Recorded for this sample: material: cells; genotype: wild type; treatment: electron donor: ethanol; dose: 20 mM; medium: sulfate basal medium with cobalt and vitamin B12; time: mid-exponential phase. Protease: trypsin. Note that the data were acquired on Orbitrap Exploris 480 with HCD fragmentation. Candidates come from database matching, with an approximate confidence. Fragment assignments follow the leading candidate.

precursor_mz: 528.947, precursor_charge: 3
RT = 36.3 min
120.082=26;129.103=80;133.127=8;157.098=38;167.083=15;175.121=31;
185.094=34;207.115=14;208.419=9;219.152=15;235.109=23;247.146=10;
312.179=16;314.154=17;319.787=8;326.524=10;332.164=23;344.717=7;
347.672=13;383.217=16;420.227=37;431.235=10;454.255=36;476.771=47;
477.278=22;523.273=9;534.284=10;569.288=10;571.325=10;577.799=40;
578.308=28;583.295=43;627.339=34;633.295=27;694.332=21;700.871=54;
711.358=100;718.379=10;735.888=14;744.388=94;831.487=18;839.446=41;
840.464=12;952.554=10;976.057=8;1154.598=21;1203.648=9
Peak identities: 175.12 y1 +R, 312.18 y2 +H, 383.22 y3 +A, 454.26 y4 +A, 583.30 y5 +E, 711.36 y6 +Q, 839.45 y7 +K, 420.23 y7 2+, 952.55 y8 +I, 476.77 y8 2+, 534.28 y9 2+ +D, 1154.60 y10 +S, 577.80 y10 2+, 627.34 y11 2+ +V, 700.87 y12 2+ +F, 744.39 y13 2+ +S, 185.09 b2 +PS, 332.16 b3 +F, 431.24 b4 +V, 633.30 b6 +SD, 694.33 y6-NH3, 347.67 y6-NH3 2+, 569.29 y10-NH3 2+, 735.89 y13-NH3 2+, 167.08 b2-H2O, 314.15 b3-H2O, 157.10 a2, 523.27 p-NH3 3+, 207.12 SF-CO internal, 219.15 FV-CO internal, 235.11 SF internal, 247.15 FV internal, 120.08 immonium F
Matches:
1) PSFVSDIKQEAAHR - 0.99
Mods: none
Elemental formula: C69H109N21O22
Monoisotopic mass: 1583.8056 Da
Share of listed intensity explained: 80%
Backbone bonds with an ion: 13 of 13
From protein: Dissimilatory-type sulfite reductase subunit alpha (dsrA, A0A4P6I528)
Neutral mass: 1583.819 Da
Cleavage: one end was not made by the enzyme
Stretches of unproven order: none